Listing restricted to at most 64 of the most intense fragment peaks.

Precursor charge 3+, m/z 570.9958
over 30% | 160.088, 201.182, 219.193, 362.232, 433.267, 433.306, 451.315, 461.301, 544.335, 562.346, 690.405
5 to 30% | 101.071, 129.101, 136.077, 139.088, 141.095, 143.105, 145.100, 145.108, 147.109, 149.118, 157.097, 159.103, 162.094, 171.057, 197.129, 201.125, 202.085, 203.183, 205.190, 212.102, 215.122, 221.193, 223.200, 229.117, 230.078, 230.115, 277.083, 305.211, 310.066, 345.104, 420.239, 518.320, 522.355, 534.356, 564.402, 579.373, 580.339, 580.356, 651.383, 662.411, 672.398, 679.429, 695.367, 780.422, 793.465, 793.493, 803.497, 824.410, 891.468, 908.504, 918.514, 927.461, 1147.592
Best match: [+304.2054]-GVTQIDNDLK[+304.2054]
Certainty: high, 99%
Elemental formula: C60[13C]14H127N19[15N]2O24 | Bonds covered: 9 of 9 | From protein: V-type proton ATPase subunit C 1 (Atp6v1c1, Q9Z1G3) | Position in protein: 128-137 | Protein's organism: Mus musculus | Precursor neutral mass: 1709.966 Da | Residues whose order the peaks leave open: none
Fragment ions: 451.315 (y1) | 362.232 (b1) | 461.301 (b2) | 690.405 (b4) | 544.335 (b3-H2O) | 433.306 (a2) | 562.346 (b3) | 564.402 (y2) | 305.211 (cleaved tag) | 672.398 (b4-H2O) | 908.504 (y5) | 803.497 (b5) | 230.078 (DN internal) | 891.468 (y5-NH3) | 662.411 (y3-NH3) | 918.514 (b6) | 345.104 (DND internal) | 1147.592 (b8) | 534.356 (a3) | 679.429 (y3) | 793.465 (y4) | 101.071 (Imm-Q) | 229.117 (ID internal)

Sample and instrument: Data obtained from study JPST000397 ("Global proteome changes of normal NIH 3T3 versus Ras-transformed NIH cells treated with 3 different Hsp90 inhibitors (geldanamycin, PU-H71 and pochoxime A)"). Biological source: Mus musculus. Experimental condition: material: cultured fibroblast cells; time: 24 h treatment; medium: DMEM with 10% fetal bovine serum; mixed in run: normal NIH-3T3 and Ras-transformed NIH-3T3 cells treated with vehicle (DMSO), geldanamycin, PU-H71 or pochoxime A. The digest was prepared with trypsin. Mass spectrometer used: TripleTOF 5600.